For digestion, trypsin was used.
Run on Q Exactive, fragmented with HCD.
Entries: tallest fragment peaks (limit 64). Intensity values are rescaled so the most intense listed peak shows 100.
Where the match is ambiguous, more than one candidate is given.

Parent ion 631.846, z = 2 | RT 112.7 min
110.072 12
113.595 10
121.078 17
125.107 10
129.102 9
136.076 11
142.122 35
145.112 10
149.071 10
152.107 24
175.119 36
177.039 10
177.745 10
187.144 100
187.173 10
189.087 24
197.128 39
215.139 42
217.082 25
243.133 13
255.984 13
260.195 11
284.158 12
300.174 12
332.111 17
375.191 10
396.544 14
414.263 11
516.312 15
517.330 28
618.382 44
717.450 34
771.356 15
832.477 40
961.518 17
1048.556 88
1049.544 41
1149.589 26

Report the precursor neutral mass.
Subtract 1.00728 from the m/z and multiply the result by 2: 1261.677 Da.

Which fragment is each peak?
260.195 y2 +LK
517.330 y5 +GTV
618.382 y6 +T
717.450 y7 +V
832.477 y8 +D
961.518 y9 +E
1048.556 y10 +S
1149.589 y11 +T
215.139 b2 +LT
129.102 y1-H2O
197.128 b2-H2O
284.158 b3-H2O
187.144 a2
189.087 internal-TS
217.082 internal-SE
332.111 internal-SED

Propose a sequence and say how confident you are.
LTSEDVTGTVLK
Match confidence: high, 99%

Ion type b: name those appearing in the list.
b2.